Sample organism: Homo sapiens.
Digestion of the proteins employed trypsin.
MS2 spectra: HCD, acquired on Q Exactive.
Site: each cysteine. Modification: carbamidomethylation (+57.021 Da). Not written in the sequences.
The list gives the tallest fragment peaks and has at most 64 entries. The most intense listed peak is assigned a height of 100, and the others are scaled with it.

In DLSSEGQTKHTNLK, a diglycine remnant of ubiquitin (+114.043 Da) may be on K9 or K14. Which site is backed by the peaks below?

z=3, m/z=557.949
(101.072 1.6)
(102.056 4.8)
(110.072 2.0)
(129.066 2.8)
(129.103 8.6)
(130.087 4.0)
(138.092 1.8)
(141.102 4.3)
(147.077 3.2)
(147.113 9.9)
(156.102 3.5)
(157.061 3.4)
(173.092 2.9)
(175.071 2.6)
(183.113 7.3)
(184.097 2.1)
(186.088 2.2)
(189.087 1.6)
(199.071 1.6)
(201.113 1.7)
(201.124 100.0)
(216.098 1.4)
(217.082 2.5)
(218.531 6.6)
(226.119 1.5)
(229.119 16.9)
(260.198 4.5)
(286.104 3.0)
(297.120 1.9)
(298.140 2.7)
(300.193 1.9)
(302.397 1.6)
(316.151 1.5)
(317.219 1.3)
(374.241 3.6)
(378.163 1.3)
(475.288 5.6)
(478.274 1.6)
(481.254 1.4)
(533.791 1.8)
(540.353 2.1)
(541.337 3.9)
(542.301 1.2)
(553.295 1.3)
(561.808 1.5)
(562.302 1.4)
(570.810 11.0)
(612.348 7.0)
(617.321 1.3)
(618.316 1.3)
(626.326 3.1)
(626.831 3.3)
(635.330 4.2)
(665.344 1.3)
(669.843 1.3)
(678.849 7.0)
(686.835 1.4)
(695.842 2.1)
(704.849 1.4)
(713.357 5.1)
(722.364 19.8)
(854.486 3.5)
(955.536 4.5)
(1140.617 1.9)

Ion(s) y_1 at 147.113, y_4 at 475.288 and y_5 at 612.348: match for K9, no match for K14. The modified residue is K9: DLSSEGQTK[+114.0429]HTNLK.

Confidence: 0.99
What each peak is: 147.113 y_1; 260.198 y_2; 374.241 y_3; 475.288 y_4; 612.348 y_5; 854.486 y_6; 955.536 y_7; 478.274 y_7++; 542.301 y_8++; 1140.617 y_9; 570.810 y_9++; 635.330 y_10++; 678.849 y_11++; 722.364 y_12++; 229.119 b_2; 316.151 b_3; 129.103 y_1-H2O; 130.087 y_1-NH3; 533.791 y_8-NH3++; 561.808 y_9-H2O++; 562.302 y_9-NH3++; 626.326 y_10-H2O++; 669.843 y_11-H2O++; 713.357 y_12-H2O++; 298.140 b_3-H2O; 201.124 a_2; 147.077 int SS-CO; 157.061 int SS-H2O; 175.071 int SS; 186.088 int GQ; 189.087 int SE-CO; 199.071 int SE-H2O; 216.098 int TN; 217.082 int SE; 481.254 int TK[+114.0429]H; 101.072 Imm-Q; 102.056 Imm-E; 110.072 Imm-H; 626.831 y_10-H2O++ 13C